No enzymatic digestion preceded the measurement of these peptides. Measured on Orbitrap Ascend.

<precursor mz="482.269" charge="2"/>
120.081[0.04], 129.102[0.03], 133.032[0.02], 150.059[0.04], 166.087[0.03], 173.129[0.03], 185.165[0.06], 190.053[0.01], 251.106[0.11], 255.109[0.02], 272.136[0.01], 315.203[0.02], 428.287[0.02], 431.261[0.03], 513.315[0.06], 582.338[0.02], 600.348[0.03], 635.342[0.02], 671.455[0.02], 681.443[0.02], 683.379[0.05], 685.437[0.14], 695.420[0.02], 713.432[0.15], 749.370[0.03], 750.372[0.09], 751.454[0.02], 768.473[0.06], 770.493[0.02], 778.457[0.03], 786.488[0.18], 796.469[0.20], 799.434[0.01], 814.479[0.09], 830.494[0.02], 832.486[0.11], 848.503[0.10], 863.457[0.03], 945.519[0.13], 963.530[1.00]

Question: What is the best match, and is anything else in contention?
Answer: DRLKSLTM (almost certain)

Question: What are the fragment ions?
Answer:
- y1, 150.06
- y2, 251.11
- b2-NH3, 255.11
- b2, 272.14
- b4, 513.32
- b5-H2O, 582.34
- b5, 600.35
- a6, 685.44
- b6-H2O, 695.42
- b6, 713.43
- a7, 786.49
- b7-H2O, 796.47
- b7, 814.48
- y7-H2O, 830.49
- y7, 848.50
- precursor, 963.53

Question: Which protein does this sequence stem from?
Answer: Protein zyg-11 homolog A (ZYG11A, Q6WRX3), residues 228 to 235; it is shared, with other genes numbering 1.

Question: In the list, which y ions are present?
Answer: y1, y2 and y7.